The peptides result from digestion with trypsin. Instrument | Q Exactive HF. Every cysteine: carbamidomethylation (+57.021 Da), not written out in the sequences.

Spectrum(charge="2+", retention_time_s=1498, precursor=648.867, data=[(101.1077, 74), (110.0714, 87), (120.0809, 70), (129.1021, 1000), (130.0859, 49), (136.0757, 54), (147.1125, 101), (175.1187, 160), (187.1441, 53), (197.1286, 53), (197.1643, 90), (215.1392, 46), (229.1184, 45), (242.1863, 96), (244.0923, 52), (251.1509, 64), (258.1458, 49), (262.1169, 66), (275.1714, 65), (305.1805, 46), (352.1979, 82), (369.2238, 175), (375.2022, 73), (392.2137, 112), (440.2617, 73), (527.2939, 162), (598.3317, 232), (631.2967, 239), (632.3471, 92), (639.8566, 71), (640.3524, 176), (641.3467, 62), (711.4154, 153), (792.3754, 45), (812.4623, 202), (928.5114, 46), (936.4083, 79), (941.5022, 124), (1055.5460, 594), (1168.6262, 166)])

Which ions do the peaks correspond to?
m/z 175.1187: y1
m/z 369.2238: y3
m/z 440.2617: y4
m/z 527.2939: y5
m/z 598.3317: y6
m/z 711.4154: y7
m/z 812.4623: y8
m/z 941.5022: y9
m/z 1055.5460: y10
m/z 1168.6262: y11
m/z 242.1863: b2
m/z 928.5114: b9
m/z 352.1979: y3-NH3
m/z 101.1077: a1
m/z 639.8566: prec-H2O++
m/z 640.3524: prec-NH3++
m/z 187.1441: int. TL-CO
m/z 197.1286: int. TL-H2O
m/z 215.1392: int. TL
m/z 244.0923: int. NE

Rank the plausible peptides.
KINETLASAPPR, confident

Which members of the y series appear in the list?
y1, y3, y4, y5, y6, y7, y8, y9, y10 and y11.

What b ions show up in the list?
b2 and b9.

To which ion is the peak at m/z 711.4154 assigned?
At m/z 711.4154 the ion is y7, which denotes the last 7 residues (LASAPPR), charge 1+.